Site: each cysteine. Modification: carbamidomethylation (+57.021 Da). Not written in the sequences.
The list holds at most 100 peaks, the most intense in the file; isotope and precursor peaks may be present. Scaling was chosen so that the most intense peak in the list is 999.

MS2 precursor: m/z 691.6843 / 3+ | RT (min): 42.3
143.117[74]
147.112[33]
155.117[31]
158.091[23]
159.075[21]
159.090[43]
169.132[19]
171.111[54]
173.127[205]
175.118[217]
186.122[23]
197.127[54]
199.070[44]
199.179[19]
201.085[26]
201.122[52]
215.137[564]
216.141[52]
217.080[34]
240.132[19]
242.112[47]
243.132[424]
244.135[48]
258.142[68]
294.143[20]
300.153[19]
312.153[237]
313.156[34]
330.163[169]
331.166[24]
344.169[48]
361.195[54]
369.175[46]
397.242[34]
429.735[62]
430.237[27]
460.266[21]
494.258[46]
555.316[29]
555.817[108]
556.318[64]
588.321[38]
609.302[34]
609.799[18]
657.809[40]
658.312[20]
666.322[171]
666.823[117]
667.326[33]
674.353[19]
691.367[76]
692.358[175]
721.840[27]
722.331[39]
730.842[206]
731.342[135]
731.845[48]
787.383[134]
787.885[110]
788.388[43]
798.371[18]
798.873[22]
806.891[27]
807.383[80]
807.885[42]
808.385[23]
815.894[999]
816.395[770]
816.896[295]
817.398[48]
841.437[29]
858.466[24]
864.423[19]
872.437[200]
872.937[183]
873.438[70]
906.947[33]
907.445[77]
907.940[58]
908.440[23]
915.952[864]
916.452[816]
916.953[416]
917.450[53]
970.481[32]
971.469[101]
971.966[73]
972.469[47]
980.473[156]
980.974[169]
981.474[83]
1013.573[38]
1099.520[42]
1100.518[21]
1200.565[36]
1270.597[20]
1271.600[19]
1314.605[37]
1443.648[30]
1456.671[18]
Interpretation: LESIGLENTEENRQVWR (confident)
Molecular formula: C88H141N27O31; Calculated monoisotopic mass: 2072.0287 Da; Precursor mass error: +1.2 ppm; Intensity explained: 91%; Cleavages seen: 14 of 16; Measured neutral mass: 2072.031 Da
Fragment annotation: 143.117: internal IG-CO, 158.091: y1-NH3, 159.090: imm. W, 171.111: internal IG, 173.127: internal SI-CO, 175.118: y1, 199.070: internal ES-H2O, 201.122: internal SI, 215.137: a2, 216.141: a2 13C, 217.080: internal ES, 240.132: internal SIG-H2O, 243.132: b2, 244.135: b2 13C, 258.142: internal SIG, 300.153: internal GLE, 312.153: b3-H2O, 313.156: b3-H2O 13C, 330.163: b3, 331.166: b3 13C, 344.169: y2-NH3, 361.195: y2, 429.735: y6 2+, 430.237: y6 2+ 13C, 460.266: y3, 494.258: y7 2+, 588.321: y4, 609.302: y9 2+, 609.799: y9 2+ 13C, 657.809: y10-NH3 2+, 658.312: y10-NH3 2+ 13C, 666.322: y10 2+, 666.823: y10 2+ 13C, 667.326: y10 2+ 13C2, 721.840: y11-H2O 2+, 722.331: y11-NH3 2+, 730.842: y11 2+, 731.342: y11 2+ 13C, 731.845: y11 2+ 13C2, 787.383: y12 2+, 787.885: y12 2+ 13C, 788.388: y12 2+ 13C2, 798.873: b14-NH3 2+, 806.891: y13-H2O 2+, 807.383: b14 2+, 807.885: b14 2+ 13C, 808.385: b14 2+ 13C2, 815.894: y13 2+, 816.395: y13 2+ 13C, 816.896: y13 2+ 13C2, 817.398: y13 2+ 13C3, 841.437: y6-NH3, 858.466: y6, 872.437: y14 2+, 872.937: y14 2+ 13C, 873.438: y14 2+ 13C2, 906.947: y15-H2O 2+, 907.445: y15-NH3 2+, 907.940: y15-NH3 2+ 13C, 908.440: y15-NH3 2+ 13C2, 915.952: y15 2+, 916.452: y15 2+ 13C, 916.953: y15 2+ 13C2, 917.450: y15 2+ 13C3, 970.481: y7-NH3, 971.469: y16-H2O 2+, 971.966: y16-H2O 2+ 13C, 972.469: y16-H2O 2+ 13C2, 980.473: y16 2+, 980.974: y16 2+ 13C, 981.474: y16 2+ 13C2, 1099.520: y8-NH3, 1100.518: y8-NH3 13C, 1200.565: y9-NH3, 1314.605: y10-NH3, 1443.648: y11-NH3

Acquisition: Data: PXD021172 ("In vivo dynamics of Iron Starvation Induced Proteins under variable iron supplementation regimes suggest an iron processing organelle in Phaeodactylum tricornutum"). Sample species: Phaeodactylum tricornutum. Sample conditions: material: cells. The peptides result from digestion with trypsin. Run on Q Exactive Plus.